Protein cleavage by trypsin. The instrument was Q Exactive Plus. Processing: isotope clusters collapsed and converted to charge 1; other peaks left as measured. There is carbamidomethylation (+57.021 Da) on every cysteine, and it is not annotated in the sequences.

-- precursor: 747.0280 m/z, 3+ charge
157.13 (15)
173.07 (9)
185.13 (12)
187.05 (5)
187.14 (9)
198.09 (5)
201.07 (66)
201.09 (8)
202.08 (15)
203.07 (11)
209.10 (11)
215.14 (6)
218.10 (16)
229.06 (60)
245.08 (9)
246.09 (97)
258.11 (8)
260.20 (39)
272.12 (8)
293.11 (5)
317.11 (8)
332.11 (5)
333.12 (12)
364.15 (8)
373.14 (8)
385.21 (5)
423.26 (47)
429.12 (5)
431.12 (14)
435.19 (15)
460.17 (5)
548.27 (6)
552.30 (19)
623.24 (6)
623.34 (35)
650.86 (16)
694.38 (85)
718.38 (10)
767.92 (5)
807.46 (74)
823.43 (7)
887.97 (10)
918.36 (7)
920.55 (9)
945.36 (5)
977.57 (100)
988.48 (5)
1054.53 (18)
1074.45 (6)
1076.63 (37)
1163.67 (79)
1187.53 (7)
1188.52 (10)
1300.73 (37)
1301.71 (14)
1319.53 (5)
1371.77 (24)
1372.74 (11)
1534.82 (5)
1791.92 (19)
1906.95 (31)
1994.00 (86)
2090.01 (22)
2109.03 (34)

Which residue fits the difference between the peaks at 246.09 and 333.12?
The separation is 87.03, consistent with serine (S) at residue mass 87.03.

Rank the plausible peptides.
{"MNSDEQYAHSVGIIAAEYIK": "very strong"}

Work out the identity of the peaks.
157.13 (internal-IA-CO), 185.13 (internal-IA), 201.09 (internal-AE), 202.08 (internal-NS), 203.07 (internal-SD), 209.10 (internal-AH), 218.10 (a2), 229.06 (b2-NH3), 245.08 (internal-DE), 246.09 (b2), 258.11 (internal-EQ), 260.20 (y2), 272.12 (internal-AAE), 293.11 (internal-EY), 317.11 (internal-NSD), 332.11 (internal-SDE), 333.12 (b3), 364.15 (internal-AEY), 373.14 (internal-DEQ), 385.21 (internal-IAAE), 423.26 (y3), 431.12 (b4-NH3), 435.19 (internal-AAEY), 460.17 (internal-SDEQ), 552.30 (y4), 623.24 (b11-NH3++), 623.34 (y5), 650.86 (y12++), 694.38 (y6), 767.92 (y14++), 807.46 (y7), 823.43 (y15-NH3++), 887.97 (y16-NH3++), 920.55 (y8), 977.57 (y9), 988.48 (y18-H2O++), 1054.53 (y19++), 1076.63 (y10), 1163.67 (y11), 1300.73 (y12), 1319.53 (b12), 1371.77 (y13), 1534.82 (y14), 1791.92 (y16), 1906.95 (y17), 1994.00 (y18), 2090.01 (y19-H2O)

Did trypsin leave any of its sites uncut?
Zero missed sites.